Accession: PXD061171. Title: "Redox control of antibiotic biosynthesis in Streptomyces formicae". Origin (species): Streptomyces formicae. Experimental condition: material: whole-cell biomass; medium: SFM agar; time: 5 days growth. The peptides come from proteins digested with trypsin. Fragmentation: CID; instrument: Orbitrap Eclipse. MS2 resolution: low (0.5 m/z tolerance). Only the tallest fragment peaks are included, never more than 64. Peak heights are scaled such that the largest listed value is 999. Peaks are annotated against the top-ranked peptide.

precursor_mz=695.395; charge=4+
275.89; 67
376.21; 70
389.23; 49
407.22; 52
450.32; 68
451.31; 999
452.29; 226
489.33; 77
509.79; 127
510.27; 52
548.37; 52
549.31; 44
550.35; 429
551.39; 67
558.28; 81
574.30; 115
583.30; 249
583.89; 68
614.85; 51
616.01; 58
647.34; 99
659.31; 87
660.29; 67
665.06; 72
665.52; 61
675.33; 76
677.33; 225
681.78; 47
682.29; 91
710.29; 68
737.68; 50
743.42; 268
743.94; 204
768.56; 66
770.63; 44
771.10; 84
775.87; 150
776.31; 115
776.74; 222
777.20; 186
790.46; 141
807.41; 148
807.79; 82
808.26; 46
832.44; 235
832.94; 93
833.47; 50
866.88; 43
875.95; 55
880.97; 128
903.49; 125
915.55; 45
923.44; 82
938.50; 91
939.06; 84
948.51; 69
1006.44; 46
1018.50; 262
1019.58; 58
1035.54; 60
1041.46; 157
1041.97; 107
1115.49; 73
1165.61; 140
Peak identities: y1 (451.31); y2 (550.35); y2(2+) (275.89); y4 (768.56); y5 (915.55); y7(2+) (558.28); y8(2+) (614.85); y11(2+) (743.42); y12(2+) (807.41); y13(2+) (880.97); y14(2+) (938.50); b1 (376.21); b2 (489.33); b4 (675.33); b5 (790.46); b6 (903.49); b7 (1018.50); b7(2+) (509.79); b8 (1165.61); b8(2+) (583.30); b12(2+) (775.87); b13(2+) (832.44); b14(2+) (875.95); b17(2+) (1041.46); a4 or b9(2+) (647.34); y1 iso1 (452.29); y2 iso1 (551.39); b7 iso1 (1019.58)
Sequence: (tmtpro)-AIGEDLDFQSGILSIFAFVK(tmtpro), firm, 99%
Formula: C118[13C]14H206N24[15N]4O36 | Intensity explained: 61% | Bonds covered: 16 of 19 | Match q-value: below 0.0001 | Protein: Methionine--tRNA ligase (metG, A0A291QCJ5) | Protein positions: 416-435 | Taxon: Streptomyces formicae | Measured neutral mass: 2777.551 Da